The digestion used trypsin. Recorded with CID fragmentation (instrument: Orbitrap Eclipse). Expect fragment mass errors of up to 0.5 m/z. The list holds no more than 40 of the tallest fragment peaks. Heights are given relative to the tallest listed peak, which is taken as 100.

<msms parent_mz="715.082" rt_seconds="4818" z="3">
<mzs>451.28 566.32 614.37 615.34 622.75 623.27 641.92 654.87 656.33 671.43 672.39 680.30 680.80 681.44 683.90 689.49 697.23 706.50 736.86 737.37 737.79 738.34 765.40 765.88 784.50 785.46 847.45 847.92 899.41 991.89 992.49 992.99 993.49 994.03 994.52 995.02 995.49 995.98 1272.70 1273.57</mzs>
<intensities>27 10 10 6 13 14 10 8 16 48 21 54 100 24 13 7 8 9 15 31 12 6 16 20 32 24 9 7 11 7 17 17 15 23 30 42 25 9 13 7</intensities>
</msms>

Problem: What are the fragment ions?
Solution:
m/z 451.28: y1
m/z 614.37: y2
m/z 671.43: y3
m/z 784.50: y4
m/z 899.41: y5
m/z 566.32: b7++
m/z 623.27: b8++
m/z 680.80: b9++
m/z 737.37: b10++
m/z 765.88: b11++
m/z 847.45: b12++
m/z 672.39: y3 13C

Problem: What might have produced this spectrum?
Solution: [TMTpro]-VDRDEVLLDIGYK[TMTpro] [very high]

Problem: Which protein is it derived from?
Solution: Small ribosomal subunit protein bS1 (KY5_1952c, A0A291Q595), residues 49 to 61 (shared; other genes: 1).

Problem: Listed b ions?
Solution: b7, b8, b9, b10, b11 and b12.

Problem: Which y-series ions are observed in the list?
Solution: y1, y2, y3, y4 and y5.